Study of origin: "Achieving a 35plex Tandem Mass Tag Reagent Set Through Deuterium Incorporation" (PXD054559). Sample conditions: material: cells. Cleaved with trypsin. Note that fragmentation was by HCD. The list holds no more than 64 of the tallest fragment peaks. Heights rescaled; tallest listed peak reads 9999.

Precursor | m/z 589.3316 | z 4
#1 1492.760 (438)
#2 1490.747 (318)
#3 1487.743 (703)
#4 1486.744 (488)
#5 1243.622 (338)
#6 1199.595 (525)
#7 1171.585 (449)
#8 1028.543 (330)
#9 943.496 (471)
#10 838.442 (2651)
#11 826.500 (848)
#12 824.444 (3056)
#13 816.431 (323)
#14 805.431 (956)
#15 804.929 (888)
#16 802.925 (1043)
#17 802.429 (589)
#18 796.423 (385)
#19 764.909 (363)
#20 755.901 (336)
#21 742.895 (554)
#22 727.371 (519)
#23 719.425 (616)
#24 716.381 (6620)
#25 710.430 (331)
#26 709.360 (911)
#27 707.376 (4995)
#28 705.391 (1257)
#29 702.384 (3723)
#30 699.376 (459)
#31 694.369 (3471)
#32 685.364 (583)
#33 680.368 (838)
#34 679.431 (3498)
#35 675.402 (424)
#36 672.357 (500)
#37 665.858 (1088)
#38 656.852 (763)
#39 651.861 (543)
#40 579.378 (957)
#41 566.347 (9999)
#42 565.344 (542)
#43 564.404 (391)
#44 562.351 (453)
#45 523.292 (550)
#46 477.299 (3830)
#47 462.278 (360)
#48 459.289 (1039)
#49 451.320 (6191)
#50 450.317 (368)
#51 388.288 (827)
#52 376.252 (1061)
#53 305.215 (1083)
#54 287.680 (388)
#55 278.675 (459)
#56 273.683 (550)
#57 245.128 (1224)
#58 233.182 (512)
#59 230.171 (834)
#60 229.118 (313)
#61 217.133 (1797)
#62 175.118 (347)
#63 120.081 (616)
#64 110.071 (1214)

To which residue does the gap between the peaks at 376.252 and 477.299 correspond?
Spacing 101.047 -> threonine (T), residue mass 101.048.

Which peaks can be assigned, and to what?
566.347: y2
716.381: b11^2
451.320: y1
707.376: b11-18^2
477.299: b2
679.431: y3
838.442: b13^2
217.133: int PF-28
705.391: b4
245.128: int PF
665.858: b10^2
305.215: whole tag
376.252: b1
459.289: b2-18
826.500: y4
656.852: b10-18^2
120.081: imm F
523.292: b7^2
943.496: b15-18^2
764.909: b12^2
462.278: y5^2
755.901: b12-18^2
1028.543: b7-17
229.118: int ID

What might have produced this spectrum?
[TMTpro]-ATPMPSRPSTTPFIDK[TMTpro] (near certain, 99%)

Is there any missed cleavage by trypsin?
Missed cleavages: none.